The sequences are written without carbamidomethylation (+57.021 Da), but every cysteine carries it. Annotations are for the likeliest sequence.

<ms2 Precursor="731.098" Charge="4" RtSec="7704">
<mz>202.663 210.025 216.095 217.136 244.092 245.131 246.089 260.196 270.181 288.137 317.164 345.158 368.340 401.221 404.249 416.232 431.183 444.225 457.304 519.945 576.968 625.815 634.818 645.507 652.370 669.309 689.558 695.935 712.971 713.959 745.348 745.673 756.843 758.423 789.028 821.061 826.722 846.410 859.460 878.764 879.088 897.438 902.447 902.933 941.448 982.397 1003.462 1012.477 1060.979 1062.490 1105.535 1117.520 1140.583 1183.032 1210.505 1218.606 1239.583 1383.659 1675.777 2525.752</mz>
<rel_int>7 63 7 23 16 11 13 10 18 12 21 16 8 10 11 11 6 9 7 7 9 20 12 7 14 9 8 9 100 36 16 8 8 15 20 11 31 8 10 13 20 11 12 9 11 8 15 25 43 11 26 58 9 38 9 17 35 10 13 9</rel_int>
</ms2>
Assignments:
mz,ion
1117.520,y19^2+
1060.979,y18^2+
1183.032,y20^2+
1239.583,y21^2+
826.722,y21^3+
1012.477,y9
217.136,int(LM-28)
317.164,a4
789.028,y20^3+
625.815,y11-18^2+
270.181,int(GVL)
745.348,y19^3+
345.158,b4
244.092,int(DQ)
1003.462,y17^2+
652.370,y6
246.089,int(NM)
878.764,y23^3+
1675.777,y14
288.137,b3
634.818,y11^2+
902.447,y15^2+
245.131,int(LM)
404.249,y4
897.438,y8
416.232,a5
941.448,y25^3+
401.221,int(MGVL)
1383.659,y12
260.196,y2
669.309,y17^3+
1140.583,y10
444.225,b5
756.843,y13^2+
Top candidate: VGMGVLMLDSDKYEDQKDNMTFGSIK
Probability correct: 0.99
Modified residues: none | Theoretical neutral mass: 2920.3657 Da | Matched intensity: 58% | Observed mass: 2920.363 Da | Residues whose order the peaks leave open: G2-M3, S10-D11, N19-M20, T21-F22, G23-S24, I25-K26

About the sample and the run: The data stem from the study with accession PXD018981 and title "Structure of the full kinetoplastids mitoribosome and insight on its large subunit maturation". Species listed for the study: Leishmania tarentolae and Trypanosoma cruzi cruzi. Proteins were subjected to digestion with trypsin. Spectra were acquired on Q Exactive.